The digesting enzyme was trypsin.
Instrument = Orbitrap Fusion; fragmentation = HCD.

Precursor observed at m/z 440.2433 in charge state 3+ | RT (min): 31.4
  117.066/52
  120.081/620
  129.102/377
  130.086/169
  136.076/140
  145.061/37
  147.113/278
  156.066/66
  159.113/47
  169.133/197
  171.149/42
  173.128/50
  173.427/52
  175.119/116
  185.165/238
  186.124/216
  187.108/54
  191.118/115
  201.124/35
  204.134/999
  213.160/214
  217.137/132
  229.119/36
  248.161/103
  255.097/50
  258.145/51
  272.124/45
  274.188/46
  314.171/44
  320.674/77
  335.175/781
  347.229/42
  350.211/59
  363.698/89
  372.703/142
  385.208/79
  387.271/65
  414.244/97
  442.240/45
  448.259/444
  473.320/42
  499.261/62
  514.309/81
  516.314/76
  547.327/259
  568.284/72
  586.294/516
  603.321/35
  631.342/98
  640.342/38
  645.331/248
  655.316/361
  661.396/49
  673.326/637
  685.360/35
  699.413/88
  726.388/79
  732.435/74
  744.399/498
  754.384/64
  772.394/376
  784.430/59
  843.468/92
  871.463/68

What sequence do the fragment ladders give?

Precursor m/z 440.2433 at 3+ works out to 1317.708 Da neutral mass.

Reading from the C-terminal end, the y series starts at water plus a proton (19.018):
y1 147.113: +128.095 = K
y2 204.134: +57.021 = G
y3 335.175: +131.041 = M
y4 448.259: +113.084 = L/I
y5 547.327: +99.068 = V
Intact peptide (MH+) less the final y ion: 771.39 = a gap (residues unknown)

b ladder as read from the N-terminus, with a proton (1.007) as the base:
b2 145.061: +144.054 = tentatively G + S, order unknown
b3 258.145: +113.084 = L/I
b4 414.244: +156.099 = R
b6 586.294: +172.050 = tentatively D + G, order unknown
b7 673.326: +87.032 = S
b8 772.394: +99.068 = V
b9 871.463: +99.069 = V

What the steps support is [144.054 Da]LR[172.050 Da]SVVLMGK; they leave the rest open. I and L are not distinguished.

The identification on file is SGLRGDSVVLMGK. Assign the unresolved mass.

144.054 Da is SG, whose residues add up to 144.053.
172.050 Da is GD, whose residues add up to 172.048.
The whole peptide comes to 1317.707 Da, against 1317.708 measured.

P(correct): 99%
Peaks accounted for: 117.066 is a2, 129.102 is y1-H2O, 130.086 is y1-NH3, 145.061 is b2, 147.113 is y1, 185.165 is VL-CO internal, 186.124 is y2-H2O, 187.108 is y2-NH3, 204.134 is y2, 213.160 is VL internal, 258.145 is b3, 335.175 is y3, 414.244 is b4, 442.240 is LRGD internal, 448.259 is y4, 547.327 is y5, 568.284 is b6-H2O, 586.294 is b6, 645.331 is a7, 655.316 is b7-H2O, 673.326 is b7, 744.399 is a8, 754.384 is b8-H2O, 772.394 is b8, 843.468 is a9, 871.463 is b9